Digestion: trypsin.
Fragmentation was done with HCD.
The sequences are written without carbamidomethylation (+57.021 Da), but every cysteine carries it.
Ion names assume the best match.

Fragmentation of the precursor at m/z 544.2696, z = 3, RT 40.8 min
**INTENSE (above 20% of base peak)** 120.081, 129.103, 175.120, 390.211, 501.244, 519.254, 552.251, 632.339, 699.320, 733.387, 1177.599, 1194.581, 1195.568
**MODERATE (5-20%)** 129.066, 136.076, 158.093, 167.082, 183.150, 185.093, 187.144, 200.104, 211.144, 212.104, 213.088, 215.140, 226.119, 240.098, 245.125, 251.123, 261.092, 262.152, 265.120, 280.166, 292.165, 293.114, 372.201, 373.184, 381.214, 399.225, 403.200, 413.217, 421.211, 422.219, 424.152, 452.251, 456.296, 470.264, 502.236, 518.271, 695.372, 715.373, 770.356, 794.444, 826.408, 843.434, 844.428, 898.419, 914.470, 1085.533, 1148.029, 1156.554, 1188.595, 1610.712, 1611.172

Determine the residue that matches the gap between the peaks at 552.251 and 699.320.
The residue matching the gap of 147.069 is phenylalanine (F), residue mass 147.068.

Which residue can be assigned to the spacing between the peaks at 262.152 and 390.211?
A gap of 128.059 fits glutamine (Q), residue mass 128.059.

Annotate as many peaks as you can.
120.081 is imm F; 136.076 is imm Y; 158.093 is y1-NH3; 175.120 is y1; 187.144 is internal TL-CO; 200.104 is internal AQ; 215.140 is internal TL; 245.125 is y2-NH3; 251.123 is y4-H2O²⁺; 261.092 is internal EM; 262.152 is y2; 265.120 is internal YE-CO; 292.165 is b2; 293.114 is internal YE; 372.201 is y3-H2O; 373.184 is y3-NH3; 390.211 is y3; 403.200 is b3-H2O; 421.211 is b3; 422.219 is y7-H2O²⁺; 424.152 is internal YEM; 501.244 is y4-H2O; 519.254 is y4; 552.251 is b4; 632.339 is y5; 699.320 is b5; 715.373 is y6-H2O; 733.387 is y6; 770.356 is b6; 843.434 is y7-H2O; 898.419 is b7; 914.470 is y8-H2O

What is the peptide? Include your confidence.
KYEMFAQTLQ(deam)QSR - 99%

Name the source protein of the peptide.
Transitional endoplasmic reticulum ATPase (VCP, P55072), residues 754 to 766.

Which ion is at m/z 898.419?
m/z 898.419 = b7; the first 7 residues (KYEMFAQ), charge 1+.

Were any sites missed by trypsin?
1, namely after K1.

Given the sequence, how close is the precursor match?
Taking 544.2680 as the calculated m/z, the error equals +3.0 ppm.